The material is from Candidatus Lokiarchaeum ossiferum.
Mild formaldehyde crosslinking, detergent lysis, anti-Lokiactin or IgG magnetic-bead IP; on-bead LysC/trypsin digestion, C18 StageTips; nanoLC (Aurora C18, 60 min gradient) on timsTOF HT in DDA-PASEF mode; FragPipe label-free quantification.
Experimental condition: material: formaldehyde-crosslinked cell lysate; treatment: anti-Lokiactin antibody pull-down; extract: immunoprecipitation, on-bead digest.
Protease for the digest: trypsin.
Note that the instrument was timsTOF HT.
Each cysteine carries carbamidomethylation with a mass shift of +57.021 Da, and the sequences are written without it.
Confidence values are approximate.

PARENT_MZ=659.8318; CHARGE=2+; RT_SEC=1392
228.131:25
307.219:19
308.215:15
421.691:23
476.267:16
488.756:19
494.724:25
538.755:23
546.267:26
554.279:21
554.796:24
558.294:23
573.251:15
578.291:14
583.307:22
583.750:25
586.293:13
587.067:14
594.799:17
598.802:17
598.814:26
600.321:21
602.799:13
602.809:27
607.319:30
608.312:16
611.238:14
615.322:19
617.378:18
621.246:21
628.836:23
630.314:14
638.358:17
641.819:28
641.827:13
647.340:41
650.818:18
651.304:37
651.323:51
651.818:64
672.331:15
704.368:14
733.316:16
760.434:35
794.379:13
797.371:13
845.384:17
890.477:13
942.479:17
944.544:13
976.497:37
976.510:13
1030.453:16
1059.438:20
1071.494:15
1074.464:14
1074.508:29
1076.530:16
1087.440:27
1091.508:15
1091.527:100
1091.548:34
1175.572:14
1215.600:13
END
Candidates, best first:
1) NIDSELNRETK: confident, 99%
Formula: C53H91N17O22
Theoretical neutral mass: 1317.6525 Da
Error: -2.6 ppm
Explained intensity: 31%
Cleavages seen: 7 of 10
Taxon: Candidatus Lokiarchaeum
Order not fixed by the main ion series: S4-E5, N7-R8, T10-K11
Peak labels: {"647.340": "y5", "760.434": "y6", "976.510": "y8", "488.756": "y8^2", "1091.527": "y9", "546.267": "y9^2", "602.809": "y10^2", "228.131": "b2", "672.331": "b6", "942.479": "b8", "1071.494": "b9", "630.314": "y5-NH3", "1074.508": "y9-NH3", "650.818": "parent-H2O^2", "651.323": "parent-NH3^2"}